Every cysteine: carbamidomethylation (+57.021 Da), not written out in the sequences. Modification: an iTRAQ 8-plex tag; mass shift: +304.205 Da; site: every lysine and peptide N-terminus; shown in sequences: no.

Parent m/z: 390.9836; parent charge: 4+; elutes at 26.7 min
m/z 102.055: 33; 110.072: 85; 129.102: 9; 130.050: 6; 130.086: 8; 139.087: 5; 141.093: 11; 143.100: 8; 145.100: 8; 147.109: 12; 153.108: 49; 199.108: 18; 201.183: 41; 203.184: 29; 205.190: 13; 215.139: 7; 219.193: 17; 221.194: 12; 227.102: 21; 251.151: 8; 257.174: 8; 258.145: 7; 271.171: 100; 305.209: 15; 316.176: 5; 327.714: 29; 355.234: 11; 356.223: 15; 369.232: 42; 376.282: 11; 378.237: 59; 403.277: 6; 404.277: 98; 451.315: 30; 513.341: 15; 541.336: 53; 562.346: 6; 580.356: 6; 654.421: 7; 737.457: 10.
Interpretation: VHLTPEEK
Assignment confidence: 0.99
Modified residues: only the fixed ones
Calculated monoisotopic mass: 1559.9133 Da
Matched intensity: 70%
Cleavages seen: 6 of 7
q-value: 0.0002
Residues whose order the peaks leave open: P5-E6
Fragment matches: y1 451.315; y2 580.356; b1 404.277; b2 541.336; b2(2+) 271.171; b3 654.421; b3(2+) 327.714; b4(2+) 378.237; y2-H2O 562.346; b4-H2O 737.457; b4-H2O(2+) 369.232; a1 376.282; a2 513.341; internal TP 199.108; internal LT 215.139; internal PE 227.102; internal HL 251.151; imm(E) 102.055; imm(H) 110.072; whole tag 305.209

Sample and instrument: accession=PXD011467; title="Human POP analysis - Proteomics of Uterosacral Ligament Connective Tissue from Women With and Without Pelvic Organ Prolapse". Derived from Homo sapiens. Recorded for this sample: material: uterosacral ligament connective tissue. Digestion of the proteins employed trypsin. Instrument for these spectra: Q Exactive.